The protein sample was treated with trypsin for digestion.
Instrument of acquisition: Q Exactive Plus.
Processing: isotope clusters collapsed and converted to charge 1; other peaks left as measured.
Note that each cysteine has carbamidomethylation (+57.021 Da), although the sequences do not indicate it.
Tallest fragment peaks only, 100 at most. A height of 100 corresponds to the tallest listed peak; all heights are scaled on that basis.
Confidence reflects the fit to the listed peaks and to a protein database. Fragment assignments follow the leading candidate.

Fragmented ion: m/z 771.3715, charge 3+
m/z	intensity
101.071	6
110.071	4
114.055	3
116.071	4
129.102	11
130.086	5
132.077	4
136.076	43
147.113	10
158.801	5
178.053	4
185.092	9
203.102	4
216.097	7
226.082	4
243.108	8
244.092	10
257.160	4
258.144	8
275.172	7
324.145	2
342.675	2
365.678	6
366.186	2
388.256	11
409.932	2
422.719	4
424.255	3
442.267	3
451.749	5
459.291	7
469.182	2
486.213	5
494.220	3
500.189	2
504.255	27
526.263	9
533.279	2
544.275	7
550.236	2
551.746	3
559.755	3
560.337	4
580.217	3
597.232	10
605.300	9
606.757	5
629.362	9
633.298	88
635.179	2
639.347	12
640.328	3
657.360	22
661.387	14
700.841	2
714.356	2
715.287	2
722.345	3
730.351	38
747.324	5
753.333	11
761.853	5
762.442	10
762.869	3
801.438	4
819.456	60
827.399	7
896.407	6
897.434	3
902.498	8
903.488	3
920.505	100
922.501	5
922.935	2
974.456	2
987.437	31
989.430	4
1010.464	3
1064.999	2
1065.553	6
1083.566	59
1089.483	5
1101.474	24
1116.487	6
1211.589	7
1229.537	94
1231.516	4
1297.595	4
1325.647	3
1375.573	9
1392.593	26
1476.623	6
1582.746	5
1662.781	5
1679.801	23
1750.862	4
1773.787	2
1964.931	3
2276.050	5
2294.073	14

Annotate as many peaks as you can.
| m/z | ion |
|---|---|
| 101.071 | Q immonium |
| 114.055 | b1 |
| 129.102 | y1-H2O |
| 130.086 | y1-NH3 |
| 136.076 | Y immonium |
| 147.113 | y1 |
| 185.092 | b2 |
| 203.102 | TT internal |
| 243.108 | NQ internal |
| 257.160 | y2-H2O |
| 258.144 | y2-NH3 |
| 275.172 | y2 |
| 365.678 | b6++ |
| 388.256 | y3 |
| 442.267 | y4-NH3 |
| 451.749 | y9-H2O++ |
| 459.291 | y4 |
| 469.182 | PPCN internal |
| 494.220 | b8++ |
| 500.189 | PCNQ internal |
| 504.255 | b4 |
| 533.279 | y10-H2O++ |
| 560.337 | y5 |
| 605.300 | a5 |
| 606.757 | b10-NH3++ |
| 633.298 | b5 |
| 661.387 | y6 |
| 730.351 | b6 |
| 747.324 | b12++ |
| 762.442 | y7 |
| 801.438 | y8-H2O |
| 819.456 | y8 |
| 827.399 | b7 |
| 896.407 | y16-NH3++ |
| 902.498 | y9-H2O |
| 903.488 | y9-NH3 |
| 920.505 | y9 |
| 974.456 | y17-NH3++ |
| 987.437 | b8 |
| 1010.464 | b18-H2O++ |
| 1065.553 | y10-H2O |
| 1083.566 | y10 |
| 1101.474 | b9 |
| 1229.537 | b10 |
| 1375.573 | b11-NH3 |
| 1392.593 | b11 |
| 1476.623 | b12-NH3 |
| 1582.746 | y14 |
| 1662.781 | y15-NH3 |
| 1679.801 | y15 |
| 1964.931 | y17 |

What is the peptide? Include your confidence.
(+42.01)-AAYREPPCNQYTGTTTALQK (high, 99%)

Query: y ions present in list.
y1, y2, y3, y4, y5, y6, y7, y8, y9, y10, y14, y15 and y17.

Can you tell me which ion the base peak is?
Identity of m/z 920.505: y9 - the last 9 residues (TGTTTALQK), charge 1+.

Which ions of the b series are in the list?
b1, b2, b4, b5, b6, b7, b8, b9, b10, b11 and b12.

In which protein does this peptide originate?
Isoform 2 of cAMP-dependent protein kinase catalytic subunit beta (PRKACB, P22694-2), residues 2 to 21.